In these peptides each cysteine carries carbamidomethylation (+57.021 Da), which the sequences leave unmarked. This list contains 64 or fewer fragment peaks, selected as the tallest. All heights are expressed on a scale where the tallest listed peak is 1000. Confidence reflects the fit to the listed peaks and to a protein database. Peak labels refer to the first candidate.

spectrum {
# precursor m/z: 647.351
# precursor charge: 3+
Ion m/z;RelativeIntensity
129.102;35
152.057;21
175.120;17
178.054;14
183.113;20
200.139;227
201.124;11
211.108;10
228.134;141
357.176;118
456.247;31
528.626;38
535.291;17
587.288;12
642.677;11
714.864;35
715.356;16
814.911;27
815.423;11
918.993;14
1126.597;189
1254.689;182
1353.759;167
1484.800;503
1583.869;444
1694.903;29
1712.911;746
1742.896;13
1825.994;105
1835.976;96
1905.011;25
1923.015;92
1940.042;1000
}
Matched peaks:
ion	m/z
y(1)	175.120
a(2)	200.139
b(2)-17	211.108
b(2)	228.134
b(3)	357.176
b(4)	456.247
y(15)^3	528.626
y(10)^2	535.291
b(5)	587.288
y(11)	1126.597
y(12)	1254.689
y(13)	1353.759
y(14)	1484.800
y(15)	1583.869
y(16)-18	1694.903
y(16)	1712.911
y(17)	1825.994
parent	1940.042
Suggested sequence: NLEVMVKGPGPGRESTIR (firm, 99%)
PTMs: none | Elemental formula: C82H142N26O26S | Intensity explained: 90% | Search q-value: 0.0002 | Species: Escherichia coli | Precursor neutral mass: 1939.031 Da

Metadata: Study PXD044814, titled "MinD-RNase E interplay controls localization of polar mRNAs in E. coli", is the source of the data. The sample was sourced from Escherichia coli. Sample details: strain: chi1488 (minicell-producing); material: minicells (cell poles); extract: anti-GFP pull-down of MS2-GFP-bound RNA, on-bead tryptic digest. The proteins were cleaved with trypsin. The mass spectrometer used for acquisition was Q Exactive Plus. Where isotope peaks gave a fragment's charge, it was converted to its singly charged m/z.